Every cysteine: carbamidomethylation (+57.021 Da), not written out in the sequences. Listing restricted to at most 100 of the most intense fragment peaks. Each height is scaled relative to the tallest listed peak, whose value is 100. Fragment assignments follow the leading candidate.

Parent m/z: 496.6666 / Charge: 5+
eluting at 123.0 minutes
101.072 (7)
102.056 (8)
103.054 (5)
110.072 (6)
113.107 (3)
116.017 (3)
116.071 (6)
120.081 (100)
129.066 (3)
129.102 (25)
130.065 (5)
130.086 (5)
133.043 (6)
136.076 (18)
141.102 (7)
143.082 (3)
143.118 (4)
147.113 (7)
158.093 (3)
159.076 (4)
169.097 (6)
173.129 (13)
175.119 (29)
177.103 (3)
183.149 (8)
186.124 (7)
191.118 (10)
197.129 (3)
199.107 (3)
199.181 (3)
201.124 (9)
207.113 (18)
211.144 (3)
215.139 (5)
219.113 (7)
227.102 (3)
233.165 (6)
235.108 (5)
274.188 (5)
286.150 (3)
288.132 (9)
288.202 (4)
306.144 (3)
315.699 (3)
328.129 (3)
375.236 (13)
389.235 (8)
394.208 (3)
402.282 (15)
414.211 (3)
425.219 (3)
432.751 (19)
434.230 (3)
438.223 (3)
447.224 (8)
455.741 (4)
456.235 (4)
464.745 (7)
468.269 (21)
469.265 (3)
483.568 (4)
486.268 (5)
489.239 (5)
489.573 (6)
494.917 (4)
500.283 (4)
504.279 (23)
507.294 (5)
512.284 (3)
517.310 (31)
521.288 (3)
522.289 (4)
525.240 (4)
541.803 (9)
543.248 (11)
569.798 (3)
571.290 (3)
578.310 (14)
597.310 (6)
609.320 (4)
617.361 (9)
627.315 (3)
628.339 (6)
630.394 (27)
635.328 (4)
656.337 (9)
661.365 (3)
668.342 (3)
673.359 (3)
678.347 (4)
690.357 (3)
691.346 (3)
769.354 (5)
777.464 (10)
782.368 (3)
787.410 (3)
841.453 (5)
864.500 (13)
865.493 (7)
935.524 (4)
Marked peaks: 175.119 (y1+ +R); 274.188 (y2+ +V); 402.282 (y3+ +K); 517.310 (y4+ +D); 630.394 (y5+ +I); 315.699 (y5++); 777.464 (y6+ +F); 389.235 (y6++); 864.500 (y7+ +S); 432.751 (y7++); 935.524 (y8+ +A); 468.269 (y8++); 541.803 (y9++ +F); 286.150 (b2+ +ER); 543.248 (b4+ +EQ); 656.337 (b5+ +I); 158.093 (y1-NH3+); 500.283 (y4-NH3+); 525.240 (b4-H2O+); 690.357 (b11-H2O++); 102.056 (a1+); 628.339 (a5+); 159.076 (int. AS); 191.118 (int. FA-CO); 207.113 (int. SF-CO); 219.113 (int. FA); 235.108 (int. SF); 288.132 (int. FAS-H2O); 306.144 (int. FAS); 414.211 (int. REQ); 504.279 (int. FIDK); 512.284 (int. LNNK(+42.01)); 101.072 (immonium Q); 120.081 (immonium F); 143.118 (immonium K(ac))
Match: EREQIMVLNNK(+42.01)FASFIDKVR - very likely, 90% / (+42.01)-EREQIMVLNNKFASFIDKVR - long shot, 5%
Elemental formula: C110H179N31O32S | Monoisotopic mass: 2478.3053 Da | Matched intensity: 55% | From protein: Keratin, type II cytoskeletal 1b (KRT77, Q7Z794) | Position in protein: 164-183 | Measured neutral mass: 2478.297 Da | Order not fixed by the main ion series: E1-R2, E3-Q4, M6-K11

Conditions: The sample was obtained from Homo sapiens. Experimental condition: material: peripheral blood mononuclear cells; treatment: untreated control; extract: cytoplasmic proteins; method: LC-MS/MS, Q Exactive. The peptide ions were fragmented by HCD.